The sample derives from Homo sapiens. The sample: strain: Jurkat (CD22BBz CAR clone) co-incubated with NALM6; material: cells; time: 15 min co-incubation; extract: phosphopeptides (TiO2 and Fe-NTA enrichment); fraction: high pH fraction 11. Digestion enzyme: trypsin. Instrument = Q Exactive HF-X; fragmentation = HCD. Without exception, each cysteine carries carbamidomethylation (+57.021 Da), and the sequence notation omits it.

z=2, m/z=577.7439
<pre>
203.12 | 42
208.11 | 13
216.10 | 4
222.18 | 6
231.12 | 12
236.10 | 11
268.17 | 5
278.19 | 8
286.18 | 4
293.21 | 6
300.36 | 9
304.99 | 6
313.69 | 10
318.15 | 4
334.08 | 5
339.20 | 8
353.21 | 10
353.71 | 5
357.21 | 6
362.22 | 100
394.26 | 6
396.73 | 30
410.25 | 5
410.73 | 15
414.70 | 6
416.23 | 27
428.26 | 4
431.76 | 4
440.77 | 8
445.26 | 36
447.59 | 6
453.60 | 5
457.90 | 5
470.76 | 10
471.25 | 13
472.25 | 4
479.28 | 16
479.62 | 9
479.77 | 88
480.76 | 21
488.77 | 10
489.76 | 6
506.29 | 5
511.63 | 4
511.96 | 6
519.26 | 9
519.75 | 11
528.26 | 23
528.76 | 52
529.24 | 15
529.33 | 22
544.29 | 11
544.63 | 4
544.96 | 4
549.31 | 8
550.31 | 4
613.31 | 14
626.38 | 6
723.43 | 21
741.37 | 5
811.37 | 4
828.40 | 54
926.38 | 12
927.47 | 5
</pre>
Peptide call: S[Phospho]PS[Phospho]PPPTRR 0.99
Theoretical neutral mass: 1153.4682 Da
Mass error: +4.3 ppm
Backbone bonds with an ion: 2 of 8
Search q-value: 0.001
Protein match: Serine/arginine repetitive matrix protein 1 (SRRM1, Q8IYB3)
Measured neutral mass: 1153.473 Da
Explained peaks: 313.69 (y5 2+) | 334.08 (b3-H3PO4) | 353.21 (y6-H2O 2+) | 353.71 (y6-NH3 2+) | 362.22 (y6 2+) | 396.73 (y7-H3PO4 2+) | 445.26 (y8-H3PO4 2+) | 528.76 (precursor-H3PO4 2+) | 549.31 (int. PPPTR) | 626.38 (y5) | 723.43 (y6)